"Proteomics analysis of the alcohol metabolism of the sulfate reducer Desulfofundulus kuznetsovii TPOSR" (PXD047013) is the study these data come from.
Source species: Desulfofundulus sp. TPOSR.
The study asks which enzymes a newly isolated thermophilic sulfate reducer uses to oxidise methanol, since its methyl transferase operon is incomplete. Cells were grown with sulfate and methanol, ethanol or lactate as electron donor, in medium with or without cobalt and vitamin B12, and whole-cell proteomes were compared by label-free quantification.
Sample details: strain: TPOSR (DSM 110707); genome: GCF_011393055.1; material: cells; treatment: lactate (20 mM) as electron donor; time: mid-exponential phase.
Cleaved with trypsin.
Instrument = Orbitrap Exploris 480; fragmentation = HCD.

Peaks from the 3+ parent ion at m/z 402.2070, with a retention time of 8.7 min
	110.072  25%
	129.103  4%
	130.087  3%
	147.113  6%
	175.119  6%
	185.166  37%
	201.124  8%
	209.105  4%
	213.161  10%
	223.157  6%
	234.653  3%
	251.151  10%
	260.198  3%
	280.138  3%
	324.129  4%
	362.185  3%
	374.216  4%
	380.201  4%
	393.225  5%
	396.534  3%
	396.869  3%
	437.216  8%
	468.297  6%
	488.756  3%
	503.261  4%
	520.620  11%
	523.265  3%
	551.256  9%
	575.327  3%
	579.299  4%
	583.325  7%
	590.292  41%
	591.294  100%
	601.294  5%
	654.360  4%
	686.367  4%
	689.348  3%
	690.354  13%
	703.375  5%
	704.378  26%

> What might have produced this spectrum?
HLEGNADAHIK
Match probability: 90%

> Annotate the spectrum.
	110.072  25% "H immonium"
	129.103  4% "y1-H2O"
	130.087  3% "y1-NH3"
	147.113  6% "y1"
	175.119  6% "?"
	185.166  37% "?"
	201.124  8% "?"
	209.105  4% "?"
	213.161  10% "?"
	223.157  6% "a2"
	234.653  3% "y4(2+)"
	251.151  10% "b2"
	260.198  3% "y2"
	280.138  3% "?"
	324.129  4% "?"
	362.185  3% "b3-H2O"
	374.216  4% "?"
	380.201  4% "b3"
	393.225  5% "?"
	396.534  3% "precursor-NH3(3+)"
	396.869  3% "precursor-NH3(3+) 13C"
	437.216  8% "b4"
	468.297  6% "y4"
	488.756  3% "?"
	503.261  4% "?"
	520.620  11% "?"
	523.265  3% "a5"
	551.256  9% "b5"
	575.327  3% "?"
	579.299  4% "?"
	583.325  7% "y5"
	590.292  41% "?"
	591.294  100% "?"
	601.294  5% "?"
	654.360  4% "y6"
	686.367  4% "?"
	689.348  3% "?"
	690.354  13% "?"
	703.375  5% "?"
	704.378  26% "?"

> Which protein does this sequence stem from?
Secondary thiamine-phosphate synthase enzyme (SAMN02745219_03077, A0A1M6L7W2, Desulfofundulus thermosubterraneus), residues 78 to 88.